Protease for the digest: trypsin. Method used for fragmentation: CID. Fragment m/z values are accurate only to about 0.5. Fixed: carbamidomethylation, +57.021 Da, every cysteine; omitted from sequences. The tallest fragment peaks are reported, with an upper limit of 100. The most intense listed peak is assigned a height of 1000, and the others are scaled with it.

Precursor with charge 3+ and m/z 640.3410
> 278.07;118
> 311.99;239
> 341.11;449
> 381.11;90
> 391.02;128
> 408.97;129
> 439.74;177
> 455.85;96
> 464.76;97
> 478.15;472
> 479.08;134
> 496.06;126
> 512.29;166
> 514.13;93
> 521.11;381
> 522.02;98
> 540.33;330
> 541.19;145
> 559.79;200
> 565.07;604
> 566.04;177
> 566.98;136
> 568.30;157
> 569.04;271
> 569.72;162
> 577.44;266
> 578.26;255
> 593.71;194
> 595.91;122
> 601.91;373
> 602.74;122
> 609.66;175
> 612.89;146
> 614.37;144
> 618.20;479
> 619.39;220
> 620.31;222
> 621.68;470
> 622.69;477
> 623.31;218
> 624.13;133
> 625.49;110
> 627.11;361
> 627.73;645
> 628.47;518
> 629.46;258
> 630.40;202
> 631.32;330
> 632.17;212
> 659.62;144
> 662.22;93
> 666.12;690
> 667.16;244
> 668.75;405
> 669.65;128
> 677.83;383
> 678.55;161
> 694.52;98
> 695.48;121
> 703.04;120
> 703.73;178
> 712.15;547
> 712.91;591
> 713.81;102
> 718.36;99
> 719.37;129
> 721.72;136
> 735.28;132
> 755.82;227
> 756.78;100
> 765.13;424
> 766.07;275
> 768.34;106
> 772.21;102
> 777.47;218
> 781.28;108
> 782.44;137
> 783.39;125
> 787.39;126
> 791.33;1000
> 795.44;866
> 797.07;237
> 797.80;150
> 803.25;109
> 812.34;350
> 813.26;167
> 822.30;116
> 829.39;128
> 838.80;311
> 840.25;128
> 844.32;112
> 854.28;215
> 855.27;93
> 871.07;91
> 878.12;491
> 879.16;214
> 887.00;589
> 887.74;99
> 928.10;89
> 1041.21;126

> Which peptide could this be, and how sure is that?
ELSPSADEVIIVTSSLMK
Reliability: 0.99

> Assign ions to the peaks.
  278.07 y2
  311.99 b3-H2O
  391.02 y3
  408.97 b4-H2O
  464.76 b9^2+
  478.15 y4
  479.08 y4 isotope
  496.06 y9^2+ or b5-H2O
  514.13 b5
  521.11 b10^2+
  565.07 y5
  566.04 y5 isotope
  618.20 b12-H2O^2+
  627.73 b12^2+
  666.12 y6
  667.16 y6 isotope
  668.75 b13-H2O^2+
  677.83 b13^2+
  765.13 y7
  795.44 y15^2+
  812.34 b16-H2O^2+
  838.80 y16^2+
  878.12 y8
  879.16 y8 isotope
  887.00 b17^2+
  928.10 b9
  1041.21 b10

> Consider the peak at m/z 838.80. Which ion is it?
That's y16^2+ at m/z 838.80, in other words the last 16 residues (SPSADEVIIVTSSLMK), charge 2+.